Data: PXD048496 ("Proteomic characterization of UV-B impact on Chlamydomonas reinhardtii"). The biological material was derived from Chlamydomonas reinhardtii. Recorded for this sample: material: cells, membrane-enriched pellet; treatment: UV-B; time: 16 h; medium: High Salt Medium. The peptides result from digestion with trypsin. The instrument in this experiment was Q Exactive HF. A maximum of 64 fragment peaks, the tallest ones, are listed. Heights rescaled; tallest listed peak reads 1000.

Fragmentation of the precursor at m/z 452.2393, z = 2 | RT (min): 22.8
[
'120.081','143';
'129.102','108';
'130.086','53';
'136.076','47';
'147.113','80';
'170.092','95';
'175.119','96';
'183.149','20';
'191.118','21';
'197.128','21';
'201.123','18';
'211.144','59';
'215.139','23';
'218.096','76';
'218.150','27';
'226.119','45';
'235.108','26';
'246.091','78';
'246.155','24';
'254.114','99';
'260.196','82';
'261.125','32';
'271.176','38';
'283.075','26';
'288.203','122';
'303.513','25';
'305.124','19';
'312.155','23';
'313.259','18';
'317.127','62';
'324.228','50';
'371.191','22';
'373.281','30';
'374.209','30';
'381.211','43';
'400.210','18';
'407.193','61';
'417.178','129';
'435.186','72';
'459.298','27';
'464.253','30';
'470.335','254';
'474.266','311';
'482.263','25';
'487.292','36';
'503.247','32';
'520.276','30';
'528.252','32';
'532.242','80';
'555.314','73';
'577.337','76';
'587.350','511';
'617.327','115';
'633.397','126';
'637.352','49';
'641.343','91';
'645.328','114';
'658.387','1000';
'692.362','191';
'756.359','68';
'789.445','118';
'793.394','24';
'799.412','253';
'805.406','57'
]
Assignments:
y1 +R	175.119
y2 +L	288.203
y4 +GE	474.266
y5 +L	587.350
y6 +A	658.387
b2 +NM	246.091
b3 +A	317.127
y2-NH3	271.176
a2	218.096
internal-ALGE	371.191
Best candidate: NMALGELR - high
Molecular formula: C37H66N12O12S
Mass error: -0.4 ppm
Share of listed intensity explained: 40%
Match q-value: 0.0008
Protein: Uncharacterized protein (CHLRE_12g509750v5, A8IKI9)
Species: Chlamydomonas reinhardtii
Order not fixed by the main ion series: N1-M2, G5-E6